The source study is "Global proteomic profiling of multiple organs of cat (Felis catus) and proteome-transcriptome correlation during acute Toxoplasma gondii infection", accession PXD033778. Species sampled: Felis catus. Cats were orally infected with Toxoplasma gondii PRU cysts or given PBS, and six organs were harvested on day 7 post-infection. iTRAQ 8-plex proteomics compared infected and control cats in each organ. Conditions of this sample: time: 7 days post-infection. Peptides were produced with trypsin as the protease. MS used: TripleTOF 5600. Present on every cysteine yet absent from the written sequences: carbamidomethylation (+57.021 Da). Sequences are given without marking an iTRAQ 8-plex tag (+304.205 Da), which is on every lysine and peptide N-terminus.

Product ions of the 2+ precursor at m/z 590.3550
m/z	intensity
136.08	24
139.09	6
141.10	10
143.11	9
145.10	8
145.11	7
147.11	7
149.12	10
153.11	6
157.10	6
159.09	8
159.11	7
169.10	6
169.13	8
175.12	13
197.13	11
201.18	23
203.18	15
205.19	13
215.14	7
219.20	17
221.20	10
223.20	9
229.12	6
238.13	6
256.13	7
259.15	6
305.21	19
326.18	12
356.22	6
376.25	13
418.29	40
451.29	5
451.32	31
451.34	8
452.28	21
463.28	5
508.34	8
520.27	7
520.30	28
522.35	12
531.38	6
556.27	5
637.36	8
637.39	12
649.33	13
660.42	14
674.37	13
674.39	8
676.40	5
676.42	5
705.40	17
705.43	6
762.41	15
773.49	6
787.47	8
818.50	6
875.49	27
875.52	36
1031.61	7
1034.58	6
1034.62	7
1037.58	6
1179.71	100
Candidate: LLEIMTR (0.80)
Marked peaks: y1 +R (175.12); y5 (649.33); y6 +L (762.41); b1 +L (418.29); b2 +L (531.38); b3 +E (660.42); prec (1179.71); whole tag (305.21)